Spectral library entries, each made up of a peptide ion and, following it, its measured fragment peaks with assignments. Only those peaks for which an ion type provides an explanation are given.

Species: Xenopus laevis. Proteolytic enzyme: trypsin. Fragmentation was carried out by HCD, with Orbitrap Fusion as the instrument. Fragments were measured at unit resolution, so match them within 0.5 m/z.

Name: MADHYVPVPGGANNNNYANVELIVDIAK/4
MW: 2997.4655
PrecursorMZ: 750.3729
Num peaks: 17
129.06 31 y1-H2O
136.02 61 Imm-Y
146.98 15 y1
407.68 51 b7++
446.20 26 y4
527.22 15 y5-H2O
545.34 31 y5
618.27 33 b5
658.33 32 y6
717.22 100 b6
718.30 54 b6 13C
771.50 44 y7
900.49 46 y8
913.29 61 b8
1000.72 26 b19++
1043.76 18 y20++
1113.61 39 y10
Match confidence: high